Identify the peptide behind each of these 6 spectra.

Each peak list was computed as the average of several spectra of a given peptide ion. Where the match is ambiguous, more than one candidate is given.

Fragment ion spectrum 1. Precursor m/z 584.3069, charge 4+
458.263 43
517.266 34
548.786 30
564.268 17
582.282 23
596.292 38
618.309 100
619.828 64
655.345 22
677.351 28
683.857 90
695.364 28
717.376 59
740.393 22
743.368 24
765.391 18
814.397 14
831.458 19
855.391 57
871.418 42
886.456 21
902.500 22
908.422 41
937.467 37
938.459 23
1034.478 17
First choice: TEIHTLC[Carbamidomethyl]IGAAAGHAC[Carbamidomethyl]LVLAAGK (prob. 0.90)
Calculated mass: 2333.1984 Da; Stretches of unproven order: T1-T5, A10-H14, C16-V18, L19-K23
Ion assignments: 831.458: y8; 902.500: y9; 655.345: y14²⁺; 683.857: y15²⁺; 740.393: y16²⁺; 582.282: b5; 695.364: b6; 855.391: b7; 938.459: b18²⁺; 564.268: b5-H2O; 677.351: b6-H2O; 743.368: b15-H2O²⁺

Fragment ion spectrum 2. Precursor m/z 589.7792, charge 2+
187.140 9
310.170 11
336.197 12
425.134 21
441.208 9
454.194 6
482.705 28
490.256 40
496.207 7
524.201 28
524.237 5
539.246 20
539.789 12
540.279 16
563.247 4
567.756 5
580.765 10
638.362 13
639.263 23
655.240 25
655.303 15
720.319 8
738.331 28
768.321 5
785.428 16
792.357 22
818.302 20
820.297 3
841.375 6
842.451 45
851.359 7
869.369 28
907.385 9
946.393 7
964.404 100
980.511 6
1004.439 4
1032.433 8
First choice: TIGDHDVMYK (prob. 0.99)
Calculated mass: 1177.5438 Da; Stretches of unproven order: none
Ion assignments: 310.170: y2; 441.208: y3; 540.279: y4; 655.303: y5; 792.357: y6; 907.385: y7; 454.194: y7²⁺; 964.404: y8; 482.705: y8²⁺; 539.246: y9²⁺; 524.237: b5; 639.263: b6; 738.331: b7; 869.369: b8; 1032.433: b9; 946.393: y8-H2O; 720.319: b7-H2O; 851.359: b8-H2O; 187.140: a2; 841.375: a8; 1004.439: a9; 580.765: p-H2O²⁺; 425.134: internal GDHD

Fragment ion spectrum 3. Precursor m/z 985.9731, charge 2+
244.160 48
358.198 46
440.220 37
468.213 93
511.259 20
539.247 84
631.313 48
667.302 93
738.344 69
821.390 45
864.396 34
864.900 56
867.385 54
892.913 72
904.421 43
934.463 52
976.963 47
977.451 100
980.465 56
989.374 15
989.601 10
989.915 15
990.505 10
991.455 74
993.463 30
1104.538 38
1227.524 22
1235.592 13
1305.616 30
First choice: SVGSHAQAEISC[Carbamidomethyl]LSWNPK (prob. 0.99)
Calculated mass: 1969.9316 Da; Stretches of unproven order: S1-V2, G3-H5, S14-W15, P17-K18
Ion assignments: 244.160: y2; 358.198: y3; 631.313: y5; 904.421: y7; 991.455: y8; 1104.538: y9; 892.913: y16²⁺; 468.213: b5; 539.247: b6; 667.302: b7; 738.344: b8; 867.385: b9; 980.465: b10; 1227.524: b12; 864.396: b16²⁺; 440.220: a5; 511.259: a6; 976.963: p-H2O²⁺; 977.451: p-NH3²⁺; 864.900: b16²⁺ 13C

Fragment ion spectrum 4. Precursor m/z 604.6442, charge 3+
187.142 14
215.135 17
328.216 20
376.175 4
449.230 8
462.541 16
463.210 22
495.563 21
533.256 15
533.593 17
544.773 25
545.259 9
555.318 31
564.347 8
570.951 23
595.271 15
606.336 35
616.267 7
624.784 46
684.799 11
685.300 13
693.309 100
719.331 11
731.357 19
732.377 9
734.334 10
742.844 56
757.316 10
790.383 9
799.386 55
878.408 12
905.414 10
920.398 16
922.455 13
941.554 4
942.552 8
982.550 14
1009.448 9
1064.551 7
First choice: TLLVHC[Carbamidomethyl]AQAVASDDRR (prob. 0.90)
Calculated mass: 1810.9108 Da; Stretches of unproven order: A7-V10, A11-R16
Ion assignments: 719.331: y6; 544.773: y10²⁺; 624.784: y11²⁺; 693.309: y12²⁺; 742.844: y13²⁺; 495.563: y13³⁺; 799.386: y14²⁺; 533.256: y14³⁺; 570.951: y15³⁺; 215.135: b2; 328.216: b3; 564.347: b5; 616.267: y11-NH3²⁺; 684.799: y12-NH3²⁺; 734.334: y13-NH3²⁺; 790.383: y14-H2O²⁺; 187.142: a2; 533.593: y14³⁺ 13C; 685.300: y12-NH3²⁺ 13C

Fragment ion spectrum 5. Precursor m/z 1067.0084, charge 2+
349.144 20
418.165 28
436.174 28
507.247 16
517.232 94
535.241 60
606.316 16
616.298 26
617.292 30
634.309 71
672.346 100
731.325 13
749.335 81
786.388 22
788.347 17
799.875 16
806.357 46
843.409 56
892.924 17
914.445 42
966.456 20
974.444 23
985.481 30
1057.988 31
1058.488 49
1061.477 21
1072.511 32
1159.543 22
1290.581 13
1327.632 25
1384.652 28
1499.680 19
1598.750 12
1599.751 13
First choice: SNFSVVDGPASSAAGNPDEIAK (prob. 0.99)
Calculated mass: 2132.0022 Da; Stretches of unproven order: S1-N2, P9-A10, P17-K22
Ion assignments: 672.346: y6; 786.388: y7; 843.409: y8; 914.445: y9; 985.481: y10; 1072.511: y11; 1159.543: y12; 1327.632: y14; 1384.652: y15; 1499.680: y16; 1598.750: y17; 799.875: y17²⁺; 892.924: y19²⁺; 966.456: y20²⁺; 349.144: b3; 436.174: b4; 535.241: b5; 634.309: b6; 749.335: b7; 806.357: b8; 974.444: b10; 1061.477: b11; 1290.581: b14; 418.165: b4-H2O; 517.232: b5-H2O; 616.298: b6-H2O; 731.325: b7-H2O; 788.347: b8-H2O; 507.247: a5; 606.316: a6; 1057.988: p-H2O²⁺; 1058.488: p-NH3²⁺; 1599.751: y17 13C

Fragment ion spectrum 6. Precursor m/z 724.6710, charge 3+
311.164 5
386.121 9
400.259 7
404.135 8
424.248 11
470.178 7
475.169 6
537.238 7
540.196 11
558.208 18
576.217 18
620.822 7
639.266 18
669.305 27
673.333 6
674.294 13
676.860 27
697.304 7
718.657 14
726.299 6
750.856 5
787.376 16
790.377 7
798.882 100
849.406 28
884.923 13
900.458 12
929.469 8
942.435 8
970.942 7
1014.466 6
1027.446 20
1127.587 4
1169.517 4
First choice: SGSGDATPAEGDQVILHC[Carbamidomethyl]TTR (prob. 0.99)
Calculated mass: 2170.9913 Da; Stretches of unproven order: S1-G2, P8-D12, Q13-V14, C18-R21
Ion assignments: 537.238: y4; 674.294: y5; 787.376: y6; 900.458: y7; 1127.587: y9; 798.882: y14²⁺; 849.406: y15²⁺; 884.923: y16²⁺; 942.435: y17²⁺; 970.942: y18²⁺; 1014.466: y19²⁺; 404.135: b5; 475.169: b6; 576.217: b7; 386.121: b5-H2O; 558.208: b7-H2O; 726.299: b9-H2O; 718.657: p-H2O³⁺; 470.178: internal PAEGD

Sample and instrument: The sample was prepared from Zea mays. For these spectra the fragmentation method was CID.